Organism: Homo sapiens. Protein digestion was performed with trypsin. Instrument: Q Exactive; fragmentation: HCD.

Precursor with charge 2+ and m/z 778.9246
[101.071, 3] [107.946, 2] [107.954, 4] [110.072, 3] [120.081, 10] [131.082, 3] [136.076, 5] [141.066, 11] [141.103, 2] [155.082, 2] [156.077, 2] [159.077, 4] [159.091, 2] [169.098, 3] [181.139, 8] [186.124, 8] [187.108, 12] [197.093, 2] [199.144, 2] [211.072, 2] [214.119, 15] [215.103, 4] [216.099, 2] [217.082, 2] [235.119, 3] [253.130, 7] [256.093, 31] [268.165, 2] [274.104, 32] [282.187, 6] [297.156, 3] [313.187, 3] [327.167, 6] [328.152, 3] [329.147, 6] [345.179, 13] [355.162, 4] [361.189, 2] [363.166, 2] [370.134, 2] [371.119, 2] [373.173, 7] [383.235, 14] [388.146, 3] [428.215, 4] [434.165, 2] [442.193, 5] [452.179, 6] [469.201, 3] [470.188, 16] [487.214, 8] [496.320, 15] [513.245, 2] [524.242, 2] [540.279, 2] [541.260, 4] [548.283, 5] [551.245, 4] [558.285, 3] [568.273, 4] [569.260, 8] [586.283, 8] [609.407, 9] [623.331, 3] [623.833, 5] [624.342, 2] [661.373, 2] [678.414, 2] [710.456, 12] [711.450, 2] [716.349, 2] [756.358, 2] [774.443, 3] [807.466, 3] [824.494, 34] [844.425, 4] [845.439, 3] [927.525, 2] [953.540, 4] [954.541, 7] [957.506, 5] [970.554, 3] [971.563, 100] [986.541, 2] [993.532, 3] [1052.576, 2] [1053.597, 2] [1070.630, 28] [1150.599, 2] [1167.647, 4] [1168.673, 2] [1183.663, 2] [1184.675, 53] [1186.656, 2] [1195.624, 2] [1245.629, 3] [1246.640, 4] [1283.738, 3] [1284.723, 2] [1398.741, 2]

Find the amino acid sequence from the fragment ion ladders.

Taking the precursor at m/z 778.9246 with its charge of 2+, we get a neutral mass of 1555.835 Da.

We read the y series from the C-terminus, starting from water plus a proton (19.018):
y1 181.139: +162.121 = R(+6.02)
y2 282.187: +101.048 = T
y3 383.235: +101.048 = T
y4 496.320: +113.085 = L/I
y5 609.407: +113.087 = L/I
y6 710.456: +101.049 = T
y7 824.494: +114.038 = N
y8 971.563: +147.069 = F
y9 1070.630: +99.067 = V
y10 1184.675: +114.045 = N
y11 1283.738: +99.063 = V
Whole peptide (MH+) minus the last y ion: 273.10 = possibly S + W

b series (read from the N-terminus; start 1.007, a proton):
b2 159.077: +158.070 = possibly A + S, or G + T
b3 274.104: +115.027 = D
b4 373.173: +99.069 = V
b5 487.214: +114.041 = N
b6 586.283: +99.069 = V

Putting the steps together: [gap 158.070]DVNVFNTLLTTR[Label:13C(6)]. This is not a full sequence. Leu and Ile weigh the same, so both are written L.

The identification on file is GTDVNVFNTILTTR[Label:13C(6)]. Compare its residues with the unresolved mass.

- GT: calculated 158.069, observed 158.070
Its calculated mass is 1555.830 Da, and the precursor gives 1555.835.

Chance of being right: 99%
Fragment assignments: {"immonium F": 120.081, "a_2": 131.082, "b_2-18": 141.066, "b_2": 159.077, "y_1": 181.139, "int VN-28": 186.124, "int DV-28": 187.108, "int VN": 214.119, "int DV": 215.103, "int NT": 216.099, "int TD": 217.082, "b_3-18": 256.093, "b_3": 274.104, "y_2": 282.187, "int VNV": 313.187, "int DVN": 329.147, "a_4": 345.179, "b_4-18": 355.162, "int NVF": 361.189, "int FNT": 363.166, "b_4": 373.173, "y_3": 383.235, "int DVNV": 428.215, "b_5-18": 469.201, "b_5-17": 470.188, "b_5": 487.214, "y_4": 496.320, "a_6": 558.285, "b_6-18": 568.273, "b_6-17": 569.260, "b_6": 586.283, "y_5": 609.407, "y_6": 710.456, "y_7-17": 807.466, "y_7": 824.494, "y_8-17": 954.541, "y_8": 971.563, "y_9-17": 1053.597, "y_9": 1070.630, "y_10-17": 1167.647, "y_10": 1184.675, "y_11": 1283.738}